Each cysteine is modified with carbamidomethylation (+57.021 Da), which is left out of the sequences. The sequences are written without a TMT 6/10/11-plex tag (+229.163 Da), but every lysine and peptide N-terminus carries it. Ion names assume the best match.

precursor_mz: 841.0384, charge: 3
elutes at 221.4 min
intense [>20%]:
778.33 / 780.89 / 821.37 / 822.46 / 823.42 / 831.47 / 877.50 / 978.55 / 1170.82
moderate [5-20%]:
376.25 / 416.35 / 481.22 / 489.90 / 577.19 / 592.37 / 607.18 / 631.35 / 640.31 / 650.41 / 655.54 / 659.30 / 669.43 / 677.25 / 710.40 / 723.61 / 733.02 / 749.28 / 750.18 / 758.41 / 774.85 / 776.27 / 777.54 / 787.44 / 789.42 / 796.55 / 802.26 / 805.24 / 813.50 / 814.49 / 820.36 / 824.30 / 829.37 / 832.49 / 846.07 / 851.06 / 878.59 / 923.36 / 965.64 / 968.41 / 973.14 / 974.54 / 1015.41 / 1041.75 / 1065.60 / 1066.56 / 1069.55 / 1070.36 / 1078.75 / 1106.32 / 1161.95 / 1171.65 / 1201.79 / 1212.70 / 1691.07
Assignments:
- y4, 577.19
- y6 +PF, 821.37
- y7 +F, 968.41
- y9^2 +ED, 607.18
- b4, 631.35
- b5 +F, 778.33
- b6 +V, 877.50
- b7 +T, 978.55
- b7^2, 489.90
- b8 +S, 1065.60
- b10^2 +DE, 655.54
- b12^2 +ED, 777.54
- b13^2 +F, 851.06
- b15^2 +PF, 973.14
- b16^2 +H, 1041.75
- b17^2 +E, 1106.32
- b18^2 +E, 1170.82
- y6+i, 822.46
- b6+i, 878.59
- b8+i, 1066.56
Assignment: ACGLFVTSDEEDFPFHEEY
Confidence: 0.99
Matched intensity: 49%
Cleavages seen: 12 of 18
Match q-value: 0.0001
Neutral mass: 2520.093 Da
Order taken from the database: A1-L4, D9-E10, E11-D12, P14-F15

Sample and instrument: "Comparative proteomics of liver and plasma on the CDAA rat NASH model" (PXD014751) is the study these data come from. Sample organism: Rattus norvegicus. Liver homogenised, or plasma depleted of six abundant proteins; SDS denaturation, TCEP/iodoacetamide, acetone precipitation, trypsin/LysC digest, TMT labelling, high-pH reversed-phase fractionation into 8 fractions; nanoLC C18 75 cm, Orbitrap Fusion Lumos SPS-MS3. Conditions of this sample: strain: Han Wistar (RjHan:WI); time: 12 weeks on diet; diet: CDAA and CSAA animals mixed in one TMT plex. Proteolysis: trypsin. The instrument was Orbitrap Fusion Lumos, and the fragmentation method was CID. Fragment m/z values are accurate only to about 0.5.